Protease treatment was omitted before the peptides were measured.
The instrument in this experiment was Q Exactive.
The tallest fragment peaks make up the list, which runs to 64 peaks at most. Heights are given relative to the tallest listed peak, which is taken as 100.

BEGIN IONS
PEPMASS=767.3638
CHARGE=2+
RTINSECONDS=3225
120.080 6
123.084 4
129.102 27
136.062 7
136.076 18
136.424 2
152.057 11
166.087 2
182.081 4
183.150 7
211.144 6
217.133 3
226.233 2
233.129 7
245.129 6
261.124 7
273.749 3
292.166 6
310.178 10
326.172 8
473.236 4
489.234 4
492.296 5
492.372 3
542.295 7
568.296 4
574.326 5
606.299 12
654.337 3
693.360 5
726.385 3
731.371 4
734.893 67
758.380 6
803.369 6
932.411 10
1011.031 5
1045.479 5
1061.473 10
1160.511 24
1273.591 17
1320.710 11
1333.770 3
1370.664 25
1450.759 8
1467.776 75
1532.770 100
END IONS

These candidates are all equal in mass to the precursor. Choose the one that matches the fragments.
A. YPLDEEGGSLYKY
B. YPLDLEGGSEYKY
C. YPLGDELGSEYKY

B: YPLDLEGGSEYKY.

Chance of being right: 0.99
Peak identities:
| m/z | ion |
|---|---|
| 136.076 | immonium Y |
| 182.081 | y1 |
| 233.129 | a2 |
| 261.124 | b2 |
| 292.166 | y2-H2O |
| 310.178 | y2 |
| 326.172 | internal PLD |
| 473.236 | y3 |
| 489.234 | b4 |
| 568.296 | internal PLDLE |
| 731.371 | b6 |
| 803.369 | y7 |
| 932.411 | y8 |
| 1045.479 | y9 |
| 1061.473 | b10 |
| 1160.511 | y10 |
| 1273.591 | y11 |
| 1370.664 | y12 |